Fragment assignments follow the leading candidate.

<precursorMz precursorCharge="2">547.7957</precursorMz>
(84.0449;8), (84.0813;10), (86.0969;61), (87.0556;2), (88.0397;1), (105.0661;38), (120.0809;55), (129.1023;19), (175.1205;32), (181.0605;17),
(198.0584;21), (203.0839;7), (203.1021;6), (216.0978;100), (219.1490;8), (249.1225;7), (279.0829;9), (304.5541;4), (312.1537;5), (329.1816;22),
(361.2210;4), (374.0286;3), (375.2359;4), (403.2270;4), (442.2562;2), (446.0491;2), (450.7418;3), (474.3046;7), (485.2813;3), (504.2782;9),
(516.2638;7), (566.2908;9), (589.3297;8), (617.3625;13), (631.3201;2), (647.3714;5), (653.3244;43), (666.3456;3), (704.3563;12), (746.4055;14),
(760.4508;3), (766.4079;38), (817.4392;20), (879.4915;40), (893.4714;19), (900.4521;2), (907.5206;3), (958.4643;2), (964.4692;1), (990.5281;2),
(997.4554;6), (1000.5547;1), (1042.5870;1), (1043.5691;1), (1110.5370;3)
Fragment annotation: 175.1205 y1 | 403.2270 y3 | 566.2908 y4 | 653.3244 y5 | 766.4079 y6 | 879.4915 y7 | 504.2782 y8^2 | 216.0978 b2 | 329.1816 b3 | 990.5281 y8-17 | 312.1537 b3-17 | 84.0449 imm. Q-17 | 86.0969 imm. L/I | 88.0397 imm. D
Best candidate: SQLLSYIDR
Confidence: 99%
PTMs: none
Molecular formula: C48H79N13O16
Theoretical neutral mass: 1093.5768 Da
Error: +0.1 ppm
Intensity explained: 51%
Cleavages seen: 7 of 8
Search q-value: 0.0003
Observed mass: 1093.577 Da
Probable co-eluting peptide: MM(+15.99)LDDIVSR, 2+, precursor 548.26. Ions: 279.0829 b2 | 361.2210 y3 | 474.3046 y4 | 589.3297 y5 | 704.3563 y6 | 817.4392 y7 | 964.4692 y8

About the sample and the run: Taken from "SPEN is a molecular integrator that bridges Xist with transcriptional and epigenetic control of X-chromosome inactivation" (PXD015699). Source species: Mus musculus. Sample details: material: nuclear extract; extract: GFP-trap immunoprecipitate. The proteins were cleaved with trypsin. The peptide ions were fragmented by HCD; the mass spectrometer was Q Exactive HF-X.